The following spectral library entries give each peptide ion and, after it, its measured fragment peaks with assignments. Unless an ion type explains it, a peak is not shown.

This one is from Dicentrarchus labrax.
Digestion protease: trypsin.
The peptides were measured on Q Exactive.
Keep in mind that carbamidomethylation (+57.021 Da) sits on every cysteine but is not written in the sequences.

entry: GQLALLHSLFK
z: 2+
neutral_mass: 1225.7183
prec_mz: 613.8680
mz_values: [86.097, 110.071, 120.081, 129.102, 130.086, 147.113, 169.061, 186.087, 276.170, 294.181, 299.171, 358.212, 451.265, 494.298, 631.356, 744.440, 857.519, 928.558, 1041.638]
intensity_values: [100, 26, 47, 60, 16, 27, 20, 59, 16, 6, 13, 11, 6, 11, 16, 10, 9, 13, 8]
annotation: ["immonium L/I", "immonium H", "immonium F", "y1-H2O+", "y1-NH3+", "y1+", "b2-NH3+", "b2+", "y2-H2O+", "y2+", "b3+", "b7-H2O++", "internal LLHS", "y4+", "y5+", "y6+", "y7+", "y8+", "y9+"]
How sure: 99%

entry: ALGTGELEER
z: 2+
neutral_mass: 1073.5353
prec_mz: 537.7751
mz_values: [84.045, 86.097, 102.055, 112.087, 131.082, 141.066, 157.134, 158.092, 159.076, 171.112, 175.119, 185.128, 187.071, 242.150, 287.135, 288.119, 300.155, 304.161, 325.187, 343.197, 408.198, 415.194, 417.203, 433.204, 436.709, 493.250, 546.288, 675.330, 732.351, 833.398, 872.409, 890.420]
intensity_values: [3, 72, 4, 2, 6, 3, 100, 2, 8, 2, 11, 30, 3, 7, 2, 1, 2, 15, 1, 2, 2, 1, 2, 9, 14, 4, 15, 5, 22, 6, 8, 37]
annotation: ["immonium E-H2O", "immonium L/I", "immonium E", "immonium R-NH3", "internal GT-CO", "internal GT-H2O", "a2+", "y1-NH3+", "internal GT", "internal LG", "y1+", "b2+", "internal GE", "b3+", "y2-NH3+", "internal TGE", "internal GEL", "y2+", "b4-H2O+", "b4+", "y7-H2O++", "y3-H2O+", "y7++", "y3+", "y8-H2O++", "y9-H2O++", "y4+", "y5+", "y6+", "y7+", "y8-H2O+", "y8+"]
How sure: 99%

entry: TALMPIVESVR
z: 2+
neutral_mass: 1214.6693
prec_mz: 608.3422
mz_values: [84.045, 86.097, 102.055, 104.053, 145.097, 173.092, 175.119, 183.149, 187.108, 211.108, 211.144, 217.137, 229.118, 245.131, 274.188, 286.176, 310.212, 361.219, 400.237, 439.253, 490.262, 526.286, 589.331, 702.414, 782.440, 799.466, 930.508, 1043.592]
intensity_values: [2, 51, 3, 9, 19, 51, 5, 11, 3, 2, 8, 11, 1, 2, 2, 56, 3, 5, 10, 1, 5, 2, 14, 6, 3, 100, 13, 7]
annotation: ["immonium E-H2O", "immonium L/I", "immonium E", "immonium M", "a2+", "b2+", "y1+", "internal PI-CO", "internal SV", "internal VE-H2O", "internal PI", "internal LM-CO", "internal VE", "internal LM", "y2+", "b3+", "internal PIV", "y3+", "y7++", "internal PIVE", "y4+", "internal PIVES", "y5+", "y6+", "y7-NH3+", "y7+", "y8+", "y9+"]
How sure: 99%

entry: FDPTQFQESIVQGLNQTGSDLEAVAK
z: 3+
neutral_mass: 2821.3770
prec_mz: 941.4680
mz_values: [199.108, 200.139, 201.123, 218.150, 228.134, 230.114, 235.108, 243.109, 258.108, 263.102, 276.134, 285.156, 299.171, 309.156, 317.218, 327.166, 388.255, 405.177, 413.213, 442.193, 474.235, 517.299, 571.253, 589.261, 602.293, 630.381, 731.335, 736.330, 745.412, 832.439, 864.388, 889.462, 990.511, 993.431, 1062.453, 1101.544, 1118.569, 1175.538, 1193.550, 1215.588, 1232.612, 1292.610, 1385.694, 1402.719, 1513.760]
intensity_values: [16, 9, 10, 54, 25, 10, 12, 22, 11, 9, 19, 21, 12, 28, 20, 48, 43, 12, 13, 9, 18, 14, 10, 37, 19, 25, 22, 26, 18, 22, 19, 100, 97, 23, 20, 26, 23, 21, 21, 22, 51, 11, 17, 30, 10]
annotation: ["internal PT", "y2-H2O+", "y2-NH3+", "y2+", "internal VQ", "internal TQ", "a2+", "internal NQ", "internal QE", "b2+", "internal QF", "internal VQG", "internal QGL", "internal PTQ-H2O", "y3+", "internal PTQ", "y4+", "internal FQE", "internal QGLN", "internal DPTQ", "internal PTQF", "y5+", "b5-H2O+", "b5+", "internal PTQFQ", "y6+", "internal PTQFQE", "b6+", "y7+", "y8+", "b7+", "y9+", "y10+", "b8+", "b9-H2O+", "y11-NH3+", "y11+", "b10-H2O+", "b10+", "y12-NH3+", "y12+", "b11+", "y14-NH3+", "y14+", "y15-NH3+"]
How sure: 99%